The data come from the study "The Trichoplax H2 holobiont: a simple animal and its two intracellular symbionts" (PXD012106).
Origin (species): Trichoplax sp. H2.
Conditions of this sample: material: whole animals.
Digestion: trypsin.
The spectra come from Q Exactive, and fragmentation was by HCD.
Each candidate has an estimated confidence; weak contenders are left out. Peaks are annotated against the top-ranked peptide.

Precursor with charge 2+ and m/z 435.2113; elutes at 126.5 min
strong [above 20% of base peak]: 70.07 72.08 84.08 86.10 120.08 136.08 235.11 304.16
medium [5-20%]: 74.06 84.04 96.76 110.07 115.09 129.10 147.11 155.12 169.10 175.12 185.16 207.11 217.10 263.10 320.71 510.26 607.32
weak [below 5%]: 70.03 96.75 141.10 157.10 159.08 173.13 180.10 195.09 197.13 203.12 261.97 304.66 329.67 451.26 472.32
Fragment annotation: 175.12 -> y1+, 510.26 -> y4+, 607.32 -> y5+, 304.16 -> y5++, 263.10 -> b2+, 235.11 -> a2+, 70.07 -> P immonium, 74.06 -> T immonium, 120.08 -> F immonium
Top hit: FDPSTFR (moderate, 65%)
Precursor neutral mass: 868.408 Da